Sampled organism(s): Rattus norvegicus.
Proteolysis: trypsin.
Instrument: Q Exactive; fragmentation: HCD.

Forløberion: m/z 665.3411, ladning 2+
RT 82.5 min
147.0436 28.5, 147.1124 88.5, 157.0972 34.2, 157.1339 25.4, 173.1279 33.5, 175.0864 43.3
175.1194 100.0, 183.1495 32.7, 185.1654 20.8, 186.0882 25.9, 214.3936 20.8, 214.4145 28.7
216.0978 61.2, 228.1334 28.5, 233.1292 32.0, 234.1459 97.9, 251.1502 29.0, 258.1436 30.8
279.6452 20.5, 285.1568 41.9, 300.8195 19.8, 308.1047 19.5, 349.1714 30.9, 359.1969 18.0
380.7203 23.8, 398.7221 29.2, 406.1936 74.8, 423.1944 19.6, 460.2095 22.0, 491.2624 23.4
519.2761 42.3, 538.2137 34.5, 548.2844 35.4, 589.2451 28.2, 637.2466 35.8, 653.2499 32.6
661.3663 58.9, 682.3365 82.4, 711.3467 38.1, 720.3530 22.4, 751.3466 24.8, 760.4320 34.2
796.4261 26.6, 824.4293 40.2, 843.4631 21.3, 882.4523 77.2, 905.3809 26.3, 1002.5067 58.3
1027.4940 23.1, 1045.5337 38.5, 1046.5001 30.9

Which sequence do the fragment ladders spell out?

The neutral mass calculated from the precursor m/z 665.3411 and charge 2+ is 1328.668 Da.

From the C-terminus, the y series, with water plus one proton (19.018) as its origin:
y1 147.1124: +128.0946 = K
y2 234.1459: +87.0335 = S
y3 349.1714: +115.0255 = maybe D
y4 406.1936: +57.0222 = G
y5 519.2761: +113.0825 = L/I
y6 682.3365: +163.0604 = Y
y8 882.4523: +200.1158 = maybe L/I + S, or T + V; order not shown
y9 1045.5337: +163.0814 = Y
Last y ion to MH+: 284.14 = maybe F + H, or Q + R; order not shown

The b series is read from the N-terminus and starts from a proton (1.007):
b ion 157.0972: +156.0899 = maybe R, or G + V; order not shown
b ion 285.1568: +128.0596 = Q

Putting the steps together: (156.0899 Da)QY(200.1158 Da)YLG(115.0255 Da)SK. This is not a full sequence. Leu and Ile weigh the same, so both are written L.

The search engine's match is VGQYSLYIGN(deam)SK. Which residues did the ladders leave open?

VG accounts for the 156.0899 gap (calc. 156.090).
SL accounts for the 200.1158 gap (calc. 200.116).
N(deam) accounts for the 115.0255 gap (calc. 115.027).
Peptide mass: 1328.661 Da (calculated).

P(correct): 99%
Peaks accounted for: 234.1459 is y(2) | 147.1124 is y(1) | 682.3365 is y(6) | 882.4523 is y(8) | 406.1936 is y(4) | 519.2761 is y(5) | 285.1568 is b(3) | 1045.5337 is y(9) | 157.0972 is b(2) | 349.1714 is y(3) | 1027.4940 is y(9)-H2O